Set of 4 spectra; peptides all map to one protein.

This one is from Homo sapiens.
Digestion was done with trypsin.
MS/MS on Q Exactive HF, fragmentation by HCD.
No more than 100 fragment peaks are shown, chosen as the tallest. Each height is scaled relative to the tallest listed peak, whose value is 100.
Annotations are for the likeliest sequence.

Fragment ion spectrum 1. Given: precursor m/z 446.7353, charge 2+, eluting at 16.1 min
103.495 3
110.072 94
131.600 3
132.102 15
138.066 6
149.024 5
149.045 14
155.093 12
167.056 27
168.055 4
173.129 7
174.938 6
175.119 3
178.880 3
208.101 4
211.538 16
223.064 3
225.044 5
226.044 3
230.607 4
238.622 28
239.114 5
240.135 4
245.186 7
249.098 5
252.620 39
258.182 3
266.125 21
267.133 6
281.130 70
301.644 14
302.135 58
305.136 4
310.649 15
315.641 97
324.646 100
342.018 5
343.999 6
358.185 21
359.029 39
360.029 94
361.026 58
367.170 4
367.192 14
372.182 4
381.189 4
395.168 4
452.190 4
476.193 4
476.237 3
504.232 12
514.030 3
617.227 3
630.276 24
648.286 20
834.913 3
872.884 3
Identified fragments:
- 132.10: y1
- 245.19: y2
- 266.13: b2
- 367.17: b3
- 504.23: b4
- 252.62: b4++
- 281.13: b5++
- 648.29: b6
- 324.65: b6++
- 381.19: b7++
- 249.10: b2-NH3
- 630.28: b6-H2O
- 315.64: b6-H2O++
- 372.18: b7-H2O++
- 476.24: a4
- 239.11: internal TH
- 110.07: imm(H)
Best match: HQTHGSLL, 98%

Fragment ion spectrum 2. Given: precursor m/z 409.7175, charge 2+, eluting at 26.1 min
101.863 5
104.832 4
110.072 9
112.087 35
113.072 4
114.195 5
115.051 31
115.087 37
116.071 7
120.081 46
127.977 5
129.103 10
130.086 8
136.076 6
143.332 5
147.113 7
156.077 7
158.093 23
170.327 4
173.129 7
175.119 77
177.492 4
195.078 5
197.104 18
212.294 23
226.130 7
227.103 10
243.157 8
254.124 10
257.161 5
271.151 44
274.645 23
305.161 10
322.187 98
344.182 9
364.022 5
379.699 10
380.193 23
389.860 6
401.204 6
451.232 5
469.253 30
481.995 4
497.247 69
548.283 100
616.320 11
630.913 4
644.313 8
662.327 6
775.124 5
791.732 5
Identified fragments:
- 175.12: y1
- 322.19: y2
- 451.23: y3
- 548.28: y4
- 274.65: y4++
- 115.05: b2
- 271.15: b3
- 497.25: b5
- 644.31: b6
- 158.09: y1-NH3
- 305.16: y2-NH3
- 344.18: y5-NH3++
- 254.12: b3-NH3
- 243.16: a3
- 469.25: a5
- 616.32: a6
- 401.20: p-NH3++
- 227.10: internal PE
- 112.09: imm(R-NH3)
- 120.08: imm(F)
Best match: GGRPEFR, 95%

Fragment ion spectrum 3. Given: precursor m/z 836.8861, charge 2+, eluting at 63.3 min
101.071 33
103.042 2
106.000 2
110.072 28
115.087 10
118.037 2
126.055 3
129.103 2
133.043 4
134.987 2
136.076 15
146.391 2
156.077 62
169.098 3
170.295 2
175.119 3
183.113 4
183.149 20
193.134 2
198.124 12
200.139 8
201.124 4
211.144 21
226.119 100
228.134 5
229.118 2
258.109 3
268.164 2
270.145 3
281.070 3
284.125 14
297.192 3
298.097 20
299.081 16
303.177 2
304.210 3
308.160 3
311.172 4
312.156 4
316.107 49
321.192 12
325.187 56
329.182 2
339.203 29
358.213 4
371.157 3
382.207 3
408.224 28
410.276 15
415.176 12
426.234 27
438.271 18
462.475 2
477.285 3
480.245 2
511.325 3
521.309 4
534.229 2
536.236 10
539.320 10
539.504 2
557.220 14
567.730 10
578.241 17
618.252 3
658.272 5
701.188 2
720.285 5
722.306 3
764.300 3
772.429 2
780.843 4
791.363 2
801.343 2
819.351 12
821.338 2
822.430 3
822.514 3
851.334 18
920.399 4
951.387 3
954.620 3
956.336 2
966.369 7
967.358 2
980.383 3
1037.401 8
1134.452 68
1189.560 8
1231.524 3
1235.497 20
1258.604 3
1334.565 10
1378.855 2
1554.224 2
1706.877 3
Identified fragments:
- 156.08: y1
- 316.11: y2
- 415.18: y3
- 578.24: y4
- 764.30: y6
- 851.33: y7
- 966.37: y8
- 1037.40: y9
- 1134.45: y10
- 567.73: y10++
- 1235.50: y11
- 618.25: y11++
- 1334.57: y12
- 211.14: b2
- 339.20: b3
- 438.27: b4
- 539.32: b5
- 822.43: b8
- 1258.60: b12
- 298.10: y2-H2O
- 193.13: b2-H2O
- 321.19: b3-H2O
- 521.31: b5-H2O
- 183.15: a2
- 410.28: a4
- 511.33: a5
- 169.10: internal PA
- 183.11: internal VT-H2O
- 198.12: internal PQ-CO
- 200.14: internal QV-CO
- 201.12: internal VT
- 226.12: internal PQ
- 228.13: internal QV
- 270.15: internal TPA
- 284.13: internal PAD
- 311.17: internal QVT-H2O
- 325.19: internal PQV
- 329.18: internal QVT
- 371.16: internal PADS
- 426.23: internal PQVT
- 557.22: internal PADSGE
- 101.07: imm(Q)
- 110.07: imm(H)
- 133.04: imm(C(cam))
- 136.08: imm(Y)
Best match: IPQVTPADSGEYVC[+57.0215]H, 99%

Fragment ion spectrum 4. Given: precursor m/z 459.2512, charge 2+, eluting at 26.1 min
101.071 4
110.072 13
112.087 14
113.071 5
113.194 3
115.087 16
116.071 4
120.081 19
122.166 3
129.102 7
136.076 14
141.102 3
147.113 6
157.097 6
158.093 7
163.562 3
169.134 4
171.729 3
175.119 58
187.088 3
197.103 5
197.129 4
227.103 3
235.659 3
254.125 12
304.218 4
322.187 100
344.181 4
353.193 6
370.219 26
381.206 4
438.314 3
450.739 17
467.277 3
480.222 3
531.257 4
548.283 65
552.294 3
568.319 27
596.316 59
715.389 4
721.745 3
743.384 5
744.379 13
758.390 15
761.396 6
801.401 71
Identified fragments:
- 175.12: y1
- 322.19: y2
- 548.28: y4
- 381.21: y6++
- 157.10: b2
- 370.22: b4
- 467.28: b5
- 596.32: b6
- 743.38: b7
- 158.09: y1-NH3
- 531.26: y4-NH3
- 344.18: y5-NH3++
- 744.38: y6-NH3
- 801.40: y7-NH3
- 353.19: b4-NH3
- 129.10: a2
- 568.32: a6
- 715.39: a7
- 450.74: p-NH3++
- 227.10: internal PE
- 112.09: imm(R-NH3)
- 120.08: imm(F)
Best match: VGGRPEFR, 98%

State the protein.
Basement membrane-specific heparan sulfate proteoglycan core protein (HSPG2, P98160).